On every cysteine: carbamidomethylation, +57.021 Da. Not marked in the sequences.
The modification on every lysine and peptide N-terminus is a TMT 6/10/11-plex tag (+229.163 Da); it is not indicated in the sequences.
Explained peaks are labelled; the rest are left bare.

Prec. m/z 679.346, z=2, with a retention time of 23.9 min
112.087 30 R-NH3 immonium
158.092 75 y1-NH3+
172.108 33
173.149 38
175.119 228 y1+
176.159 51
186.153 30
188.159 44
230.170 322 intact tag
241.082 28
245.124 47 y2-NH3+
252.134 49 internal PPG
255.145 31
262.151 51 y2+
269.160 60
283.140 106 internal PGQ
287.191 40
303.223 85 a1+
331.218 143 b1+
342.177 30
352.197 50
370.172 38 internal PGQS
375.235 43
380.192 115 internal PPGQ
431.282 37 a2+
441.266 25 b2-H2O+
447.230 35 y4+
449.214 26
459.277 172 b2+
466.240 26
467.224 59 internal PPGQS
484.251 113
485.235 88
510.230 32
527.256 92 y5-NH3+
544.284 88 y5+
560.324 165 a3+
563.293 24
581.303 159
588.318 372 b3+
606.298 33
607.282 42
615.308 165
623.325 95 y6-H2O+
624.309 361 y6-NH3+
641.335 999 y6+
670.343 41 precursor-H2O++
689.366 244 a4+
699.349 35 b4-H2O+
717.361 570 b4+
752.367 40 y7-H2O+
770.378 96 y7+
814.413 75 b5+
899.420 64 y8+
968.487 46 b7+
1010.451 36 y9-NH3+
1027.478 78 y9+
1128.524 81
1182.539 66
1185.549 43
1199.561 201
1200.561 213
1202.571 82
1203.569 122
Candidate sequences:
- TQEEPPGQSR | 99%
Mods: only the fixed ones
Chemical formula: C53[13C]4H93N16[15N]O21
Share of listed intensity explained: 72%
Backbone bonds with an ion: 9 of 9
Source protein: Unconventional myosin-XIX (MYO19, Q96H55)
Species: Homo sapiens
Neutral mass: 1356.677 Da

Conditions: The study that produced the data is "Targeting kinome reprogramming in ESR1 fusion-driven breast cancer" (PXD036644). Organisms in this study: Homo sapiens and Mus musculus. The sample: material: patient-derived xenograft tumor; clinical group: ER-positive breast cancer; fraction: 04. Digest: trypsin. Tandem mass spectra were obtained on LTQ Orbitrap by means of HCD fragmentation.